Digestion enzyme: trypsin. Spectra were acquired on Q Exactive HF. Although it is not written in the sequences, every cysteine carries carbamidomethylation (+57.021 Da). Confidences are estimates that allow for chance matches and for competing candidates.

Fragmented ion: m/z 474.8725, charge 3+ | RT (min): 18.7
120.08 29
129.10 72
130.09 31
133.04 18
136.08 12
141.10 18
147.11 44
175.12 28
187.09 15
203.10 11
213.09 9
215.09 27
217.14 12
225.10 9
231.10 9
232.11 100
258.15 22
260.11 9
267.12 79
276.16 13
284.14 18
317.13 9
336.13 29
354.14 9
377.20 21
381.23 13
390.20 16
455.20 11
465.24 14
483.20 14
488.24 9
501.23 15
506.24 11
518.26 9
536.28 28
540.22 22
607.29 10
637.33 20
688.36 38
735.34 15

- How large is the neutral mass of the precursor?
  (m/z − 1.00728) × 3 = 1421.596 Da.

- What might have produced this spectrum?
  ESHFGEETETEK
Confidence: very strong

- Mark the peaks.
  y1-H2O at 129.10, y1 at 147.11, y1-NH3 at 130.09, imm(F) at 120.08, b3-H2O at 336.13, b5-H2O at 540.22, y2-H2O at 258.15, y3 at 377.20, b4-H2O at 483.20, y2 at 276.16, y4 at 506.24, y5 at 607.29, b3 at 354.14, y4-H2O at 488.24
Another precursor seems to contribute: CVGIQNEK (2+), giving b2 at 260.11, b3 at 317.13, y3 at 390.20, y4 at 518.26, y6 at 688.36